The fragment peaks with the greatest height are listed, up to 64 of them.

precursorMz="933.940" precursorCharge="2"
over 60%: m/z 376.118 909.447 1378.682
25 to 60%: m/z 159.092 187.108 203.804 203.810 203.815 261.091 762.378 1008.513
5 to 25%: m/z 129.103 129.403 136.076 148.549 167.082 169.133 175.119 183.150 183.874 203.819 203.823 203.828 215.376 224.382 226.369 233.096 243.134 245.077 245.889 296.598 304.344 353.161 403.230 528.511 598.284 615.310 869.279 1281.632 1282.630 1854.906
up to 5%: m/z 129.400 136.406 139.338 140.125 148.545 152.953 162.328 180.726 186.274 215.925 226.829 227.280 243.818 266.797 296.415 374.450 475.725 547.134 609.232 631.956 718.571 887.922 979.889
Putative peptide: MEDLPSWVFFPDVER
Conf.: 99%
Mods: none
Chemical formula: C87H123N19O25S
Matched intensity: 55%
Backbone bonds with an ion: 10 of 14
Precursor neutral mass: 1865.865 Da
Stretches of unproven order: M1-E2, S6-W7, P11-D12, V13-E14
Assigned peaks:
| m/z | ion |
|---|---|
| 175.119 | y1 |
| 403.230 | y3 |
| 615.310 | y5 |
| 762.378 | y6 |
| 909.447 | y7 |
| 1008.513 | y8 |
| 1281.632 | y10 |
| 1378.682 | y11 |
| 261.091 | b2 |
| 376.118 | b3 |
| 598.284 | y5-NH3 |
| 233.096 | a2 |
| 245.077 | int ED |
| 159.092 | imm(W) |
| 1282.630 | y10 iso1 |

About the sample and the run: The proteins underwent trypsin digestion. Data were collected on Q Exactive.